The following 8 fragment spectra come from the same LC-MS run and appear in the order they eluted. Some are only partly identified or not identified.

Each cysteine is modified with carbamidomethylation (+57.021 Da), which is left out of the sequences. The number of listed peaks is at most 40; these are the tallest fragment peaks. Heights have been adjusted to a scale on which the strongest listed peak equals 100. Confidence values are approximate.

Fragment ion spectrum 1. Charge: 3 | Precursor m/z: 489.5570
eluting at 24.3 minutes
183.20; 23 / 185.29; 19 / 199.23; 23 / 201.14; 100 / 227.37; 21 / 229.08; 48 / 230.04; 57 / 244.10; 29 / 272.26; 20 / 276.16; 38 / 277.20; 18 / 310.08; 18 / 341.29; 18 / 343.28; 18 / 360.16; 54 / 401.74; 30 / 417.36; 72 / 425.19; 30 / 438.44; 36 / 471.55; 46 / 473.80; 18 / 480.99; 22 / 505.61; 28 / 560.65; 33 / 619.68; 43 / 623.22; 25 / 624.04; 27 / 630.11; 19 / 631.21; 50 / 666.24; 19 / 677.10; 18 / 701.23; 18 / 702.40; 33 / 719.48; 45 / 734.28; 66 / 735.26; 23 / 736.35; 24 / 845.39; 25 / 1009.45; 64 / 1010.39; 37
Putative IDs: none found

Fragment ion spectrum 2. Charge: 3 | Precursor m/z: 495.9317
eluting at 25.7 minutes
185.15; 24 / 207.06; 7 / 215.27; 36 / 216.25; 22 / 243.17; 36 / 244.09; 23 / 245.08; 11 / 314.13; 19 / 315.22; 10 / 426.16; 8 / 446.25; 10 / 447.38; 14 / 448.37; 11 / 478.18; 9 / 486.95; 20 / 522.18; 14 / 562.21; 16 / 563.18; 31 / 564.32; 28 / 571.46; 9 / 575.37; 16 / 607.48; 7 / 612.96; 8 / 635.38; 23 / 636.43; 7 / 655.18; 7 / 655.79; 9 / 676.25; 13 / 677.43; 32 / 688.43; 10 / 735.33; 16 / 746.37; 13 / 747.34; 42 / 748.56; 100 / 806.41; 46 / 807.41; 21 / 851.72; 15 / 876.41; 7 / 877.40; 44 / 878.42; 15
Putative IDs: no peptide assigned

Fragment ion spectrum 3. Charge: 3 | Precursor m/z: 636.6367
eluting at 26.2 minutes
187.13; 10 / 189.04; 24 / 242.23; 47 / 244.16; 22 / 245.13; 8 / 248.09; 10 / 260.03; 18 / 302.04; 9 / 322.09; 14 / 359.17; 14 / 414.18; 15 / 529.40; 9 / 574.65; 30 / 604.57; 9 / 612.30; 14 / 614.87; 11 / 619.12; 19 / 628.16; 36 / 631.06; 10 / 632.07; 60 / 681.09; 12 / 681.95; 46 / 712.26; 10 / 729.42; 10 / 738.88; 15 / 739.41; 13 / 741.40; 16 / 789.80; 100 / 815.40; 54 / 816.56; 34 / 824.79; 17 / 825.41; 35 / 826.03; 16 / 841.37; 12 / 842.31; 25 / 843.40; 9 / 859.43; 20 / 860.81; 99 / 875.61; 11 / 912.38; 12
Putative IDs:
1. STAATDVN(+0.98)GFKPSGSENPK [0.75]
2. STAATDVNGFKPSGSEN(+0.98)PK [0.25]
The doubt is over which residue is modified.
Fragment ions (first sequence): 189.04 [b2], 244.16 [y2], 260.03 [b3], 414.18 [b5-H2O], 632.07 [y12(2+)], 738.88 [y14(2+)], 789.80 [y15(2+)], 815.40 [y8], 816.56 [y8 M+1], 860.81 [y17(2+)]

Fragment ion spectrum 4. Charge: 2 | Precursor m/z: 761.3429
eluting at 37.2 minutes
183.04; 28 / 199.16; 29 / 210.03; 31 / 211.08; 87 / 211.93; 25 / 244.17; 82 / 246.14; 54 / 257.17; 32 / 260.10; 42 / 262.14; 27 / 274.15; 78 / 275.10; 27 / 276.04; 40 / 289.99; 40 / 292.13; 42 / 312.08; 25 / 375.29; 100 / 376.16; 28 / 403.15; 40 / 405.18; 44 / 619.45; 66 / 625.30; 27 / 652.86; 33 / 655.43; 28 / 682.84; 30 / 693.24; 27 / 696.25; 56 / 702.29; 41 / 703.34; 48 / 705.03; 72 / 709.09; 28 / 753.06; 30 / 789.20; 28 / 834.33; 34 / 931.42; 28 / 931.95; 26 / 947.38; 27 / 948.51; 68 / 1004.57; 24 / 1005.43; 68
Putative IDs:
1. LCENGNMNN(+0.98)VVTR [0.45]
2. LCENGNMN(+0.98)NVVTR [0.40]
The doubt is over which residue is modified.
Fragment ions (first sequence): 246.14 [a2], 274.15 [b2], 276.04 [y2], 375.29 [y3], 376.16 [y3 M+1], 403.15 [b3], 703.34 [y6], 705.03 [y12(2+)], 834.33 [y7], 931.42 [y8-NH3], 948.51 [y8], 1005.43 [y9]

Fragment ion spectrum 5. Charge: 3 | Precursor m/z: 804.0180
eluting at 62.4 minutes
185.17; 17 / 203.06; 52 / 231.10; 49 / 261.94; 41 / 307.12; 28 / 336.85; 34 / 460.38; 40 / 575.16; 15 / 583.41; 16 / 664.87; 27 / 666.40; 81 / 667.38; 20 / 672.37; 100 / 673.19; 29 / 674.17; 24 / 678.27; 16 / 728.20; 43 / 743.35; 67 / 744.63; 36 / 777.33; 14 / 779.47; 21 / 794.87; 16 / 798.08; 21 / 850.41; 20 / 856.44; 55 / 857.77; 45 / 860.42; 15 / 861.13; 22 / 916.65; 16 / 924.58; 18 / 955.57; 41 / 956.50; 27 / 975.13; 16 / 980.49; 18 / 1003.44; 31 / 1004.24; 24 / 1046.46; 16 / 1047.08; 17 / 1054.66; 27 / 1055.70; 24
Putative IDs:
1. TESSGGWQN(+0.98)HDCSIALPYVCK [0.75]
2. TESSGGWQ(+0.98)NHDCSIALPYVCK [0.10]
The doubt is over which residue is modified.
Fragment ions (first sequence): 203.06 [a2], 231.10 [b2], 307.12 [y2], 666.40 [y5], 667.38 [y5 M+1], 779.47 [y6], 798.08 [precursor-H2O(3+)], 850.41 [y7], 975.13 [y16(2+)], 1047.08 [y18(2+)]

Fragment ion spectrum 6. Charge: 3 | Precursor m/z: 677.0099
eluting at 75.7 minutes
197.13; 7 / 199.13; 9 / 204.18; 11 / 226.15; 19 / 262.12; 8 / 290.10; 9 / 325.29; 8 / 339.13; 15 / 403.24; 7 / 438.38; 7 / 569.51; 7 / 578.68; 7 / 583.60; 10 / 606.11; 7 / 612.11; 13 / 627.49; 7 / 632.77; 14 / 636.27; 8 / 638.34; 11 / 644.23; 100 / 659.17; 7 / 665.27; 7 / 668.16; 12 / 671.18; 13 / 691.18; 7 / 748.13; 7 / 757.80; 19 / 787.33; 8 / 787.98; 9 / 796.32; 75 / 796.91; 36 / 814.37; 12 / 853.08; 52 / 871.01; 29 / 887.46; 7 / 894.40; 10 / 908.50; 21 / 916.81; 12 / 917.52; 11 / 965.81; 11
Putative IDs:
1. VPQLPITNFN(+0.98)RDWQDGK [0.45]
2. VPQLPITN(+0.98)FNRDWQDGK [0.35]
3. VPQLPITNFNRDWQ(+0.98)DGK [0.10]
The doubt is over which residue is modified.
Fragment ions (first sequence): 197.13 [b2], 204.18 [y2], 325.29 [b3], 438.38 [b4], 583.60 [y9(2+)], 644.23 [y16(3+)], 671.18 [precursor-H2O(3+)], 691.18 [y11(2+)], 787.33 [y13-H2O(2+)], 796.32 [y13(2+)], 853.08 [y14(2+)], 887.46 [y7-NH3], 916.81 [y15(2+)], 965.81 [y16(2+)]

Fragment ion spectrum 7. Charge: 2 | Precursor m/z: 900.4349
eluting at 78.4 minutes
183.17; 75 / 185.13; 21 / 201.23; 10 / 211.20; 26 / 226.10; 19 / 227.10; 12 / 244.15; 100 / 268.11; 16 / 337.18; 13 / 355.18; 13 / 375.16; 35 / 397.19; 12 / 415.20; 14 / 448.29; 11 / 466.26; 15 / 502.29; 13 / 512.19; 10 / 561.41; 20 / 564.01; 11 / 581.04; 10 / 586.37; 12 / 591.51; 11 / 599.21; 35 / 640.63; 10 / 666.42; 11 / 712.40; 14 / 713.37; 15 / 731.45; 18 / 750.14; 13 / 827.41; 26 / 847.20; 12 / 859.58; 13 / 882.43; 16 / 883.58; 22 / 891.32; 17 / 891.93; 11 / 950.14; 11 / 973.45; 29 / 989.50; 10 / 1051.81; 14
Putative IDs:
1. PLGSEDIDNQGLWMPK [0.99]
Fragment ions: 183.17 [a2], 211.20 [b2], 226.10 [y2-H2O], 244.15 [y2], 268.11 [b3], 337.18 [b4-H2O], 355.18 [b4], 375.16 [y3], 466.26 [b5-H2O], 561.41 [y4], 599.21 [b6], 712.40 [b7], 713.37 [y6-H2O], 731.45 [y6], 827.41 [b8], 859.58 [y7], 891.32 [precursor-H2O(2+)], 973.45 [y8]

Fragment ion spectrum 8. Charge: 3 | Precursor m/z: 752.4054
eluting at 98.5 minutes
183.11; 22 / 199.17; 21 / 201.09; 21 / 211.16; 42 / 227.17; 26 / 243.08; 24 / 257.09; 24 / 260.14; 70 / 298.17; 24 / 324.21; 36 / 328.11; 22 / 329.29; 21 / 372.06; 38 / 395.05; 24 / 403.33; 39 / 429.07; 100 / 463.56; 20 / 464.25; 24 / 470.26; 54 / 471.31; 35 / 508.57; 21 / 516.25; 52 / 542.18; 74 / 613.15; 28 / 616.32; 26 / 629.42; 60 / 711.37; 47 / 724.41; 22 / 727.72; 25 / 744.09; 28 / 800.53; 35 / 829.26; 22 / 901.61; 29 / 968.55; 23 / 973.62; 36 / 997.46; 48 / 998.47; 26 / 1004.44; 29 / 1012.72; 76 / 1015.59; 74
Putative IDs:
1. ICELLPEAAINDVYLAPLLQ [0.90]
Fragment ions: 243.08 [y2-NH3], 257.09 [b2-NH3], 260.14 [y2], 470.26 [y4], 516.25 [b4], 613.15 [b11(2+)], 629.42 [b5], 997.46 [b9]

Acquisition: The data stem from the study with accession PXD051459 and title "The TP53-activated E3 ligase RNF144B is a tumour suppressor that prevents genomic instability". Sample from Mus musculus. Conditions of this sample: material: oncogene-expressing (E1A, HRas G12V) mouse embryonic fibroblasts; genotype: control shRNA (Renilla); medium: DMEM with 10% FBS. The peptides come from proteins digested with trypsin. Recorded with HCD fragmentation (instrument: Orbitrap Eclipse). Fragment masses are of low resolution, good to about 0.5 m/z.